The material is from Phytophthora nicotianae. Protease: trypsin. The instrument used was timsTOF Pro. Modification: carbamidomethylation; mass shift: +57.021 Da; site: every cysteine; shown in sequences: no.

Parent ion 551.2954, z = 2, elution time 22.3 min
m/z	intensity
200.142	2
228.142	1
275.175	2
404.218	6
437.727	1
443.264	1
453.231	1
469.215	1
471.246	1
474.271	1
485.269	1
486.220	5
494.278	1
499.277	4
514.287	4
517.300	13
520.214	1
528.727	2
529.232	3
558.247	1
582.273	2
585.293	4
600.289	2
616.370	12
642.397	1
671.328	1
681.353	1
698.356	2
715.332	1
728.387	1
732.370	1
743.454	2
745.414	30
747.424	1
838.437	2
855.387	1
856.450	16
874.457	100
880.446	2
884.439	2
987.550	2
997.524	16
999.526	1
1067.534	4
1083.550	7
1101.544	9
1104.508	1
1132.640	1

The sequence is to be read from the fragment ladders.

From precursor m/z 551.2954 and charge 2+, the neutral mass comes to 1100.576 Da.

The y ladder begins at 19.018 (water plus a proton) and is read from the C-terminus:
y 275.175: +256.157 = possibly K + Q
y 404.218: +129.043 = E
y 517.300: +113.082 = L/I
y 616.370: +99.070 = V
y 745.414: +129.044 = E
y 874.457: +129.043 = E
y 987.550: +113.093 = L/I
The whole peptide (MH+) lies 114.03 above the last y ion, matching N

From a start of one proton (1.007), the b ions read from the N-terminal end:
b 486.220: +485.213 = a gap that this step does not resolve
b 585.293: +99.073 = V

These singly charged ions give only part of the sequence: NLEEVLE[256.157]. I and L are not distinguished.

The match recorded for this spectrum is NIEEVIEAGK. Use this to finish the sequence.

- AGK: calculated 256.154, observed 256.157
Calculated mass 1100.571 Da; observed 1100.576 Da.

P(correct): 0.99
Annotation:
- 200.14: a2
- 275.18: y3
- 404.22: y4
- 437.73: y8++
- 471.25: int. IEEV
- 485.27: y9-H2O++
- 486.22: b4
- 494.28: y9++
- 517.30: y5
- 585.29: b5
- 616.37: y6
- 681.35: b6-NH3
- 728.39: y7-NH3
- 745.41: y7
- 856.45: y8-H2O
- 874.46: y8
- 880.45: b8-H2O
- 987.55: y9